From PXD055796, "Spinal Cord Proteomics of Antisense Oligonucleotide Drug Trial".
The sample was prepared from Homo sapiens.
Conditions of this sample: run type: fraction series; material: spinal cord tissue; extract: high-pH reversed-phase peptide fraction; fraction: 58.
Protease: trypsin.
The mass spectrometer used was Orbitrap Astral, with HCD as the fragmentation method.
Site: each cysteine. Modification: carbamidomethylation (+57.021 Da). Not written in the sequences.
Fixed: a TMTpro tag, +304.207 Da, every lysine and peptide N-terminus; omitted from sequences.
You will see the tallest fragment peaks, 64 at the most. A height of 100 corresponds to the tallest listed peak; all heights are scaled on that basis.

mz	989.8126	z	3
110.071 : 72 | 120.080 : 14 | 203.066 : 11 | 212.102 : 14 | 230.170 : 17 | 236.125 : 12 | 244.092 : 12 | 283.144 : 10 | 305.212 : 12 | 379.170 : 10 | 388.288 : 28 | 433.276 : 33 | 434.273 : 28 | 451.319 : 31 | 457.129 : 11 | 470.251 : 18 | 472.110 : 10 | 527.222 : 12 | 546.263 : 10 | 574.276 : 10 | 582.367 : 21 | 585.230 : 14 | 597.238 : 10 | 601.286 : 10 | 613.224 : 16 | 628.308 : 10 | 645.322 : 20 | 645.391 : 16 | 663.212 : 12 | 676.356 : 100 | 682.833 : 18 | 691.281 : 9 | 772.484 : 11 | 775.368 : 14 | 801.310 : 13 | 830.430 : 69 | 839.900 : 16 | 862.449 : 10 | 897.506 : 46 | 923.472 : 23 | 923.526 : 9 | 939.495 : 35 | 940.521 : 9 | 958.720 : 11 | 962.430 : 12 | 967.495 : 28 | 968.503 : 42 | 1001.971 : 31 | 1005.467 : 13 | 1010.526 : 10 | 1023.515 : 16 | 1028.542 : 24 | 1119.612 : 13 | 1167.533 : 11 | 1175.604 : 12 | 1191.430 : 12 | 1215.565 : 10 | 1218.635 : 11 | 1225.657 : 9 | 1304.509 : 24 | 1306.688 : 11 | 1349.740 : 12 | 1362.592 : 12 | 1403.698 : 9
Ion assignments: 110.071: imm. H; 120.080: imm. F; 203.066: int. SD; 212.102: int. NP; 244.092: int. EN; 305.212: whole tag; 433.276: b1+; 451.319: y1+; 582.367: y2+; 645.322: b11-NH3++; 676.356: b3+; 775.368: b14++; 830.430: b5+; 897.506: y5+; 939.495: a6+; 967.495: b6+; 1010.526: y6-H2O+; 1028.542: y6+; 1175.604: y7+
Matches:
#1 QENPGHPGGAGGGEQDFMSDLMK (confidence 90%)
PTMs: only the fixed ones; Molecular formula: C113[13C]14H197N31[15N]4O42S2; Error: +0.4 ppm; Explained intensity: 47%; Bond coverage: 10 of 22